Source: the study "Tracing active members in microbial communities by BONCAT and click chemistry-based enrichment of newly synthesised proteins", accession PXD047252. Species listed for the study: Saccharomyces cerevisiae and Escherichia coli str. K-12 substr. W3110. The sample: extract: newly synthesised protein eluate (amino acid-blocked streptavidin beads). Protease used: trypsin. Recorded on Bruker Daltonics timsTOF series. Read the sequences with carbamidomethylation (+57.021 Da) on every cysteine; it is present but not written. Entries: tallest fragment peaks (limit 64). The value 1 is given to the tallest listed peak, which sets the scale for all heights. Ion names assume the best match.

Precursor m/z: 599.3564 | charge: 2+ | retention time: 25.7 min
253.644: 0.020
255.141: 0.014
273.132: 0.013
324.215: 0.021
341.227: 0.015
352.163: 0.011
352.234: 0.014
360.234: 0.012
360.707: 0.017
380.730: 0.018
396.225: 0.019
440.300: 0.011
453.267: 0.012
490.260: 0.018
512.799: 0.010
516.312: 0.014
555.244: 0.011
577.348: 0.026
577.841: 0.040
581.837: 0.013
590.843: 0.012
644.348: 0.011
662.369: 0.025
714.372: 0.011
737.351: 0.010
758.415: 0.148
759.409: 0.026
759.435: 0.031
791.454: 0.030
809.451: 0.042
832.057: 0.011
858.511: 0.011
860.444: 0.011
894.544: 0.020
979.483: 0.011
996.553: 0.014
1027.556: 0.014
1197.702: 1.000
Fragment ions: 1197.702 precursor, 758.415 y8, 809.451 b9, 791.454 b9-H2O, 577.348 b6-NH3, 396.225 b9-H2O++, 341.227 b3, 996.553 y10-NH3, 590.843 precursor-NH3++, 453.267 b10-NH3++, 644.348 y7-NH3, 440.300 b4
Top candidate: ALRVPGGASLTR
P(correct): 70%
Competing matches: -
Measured neutral mass: 1196.698 Da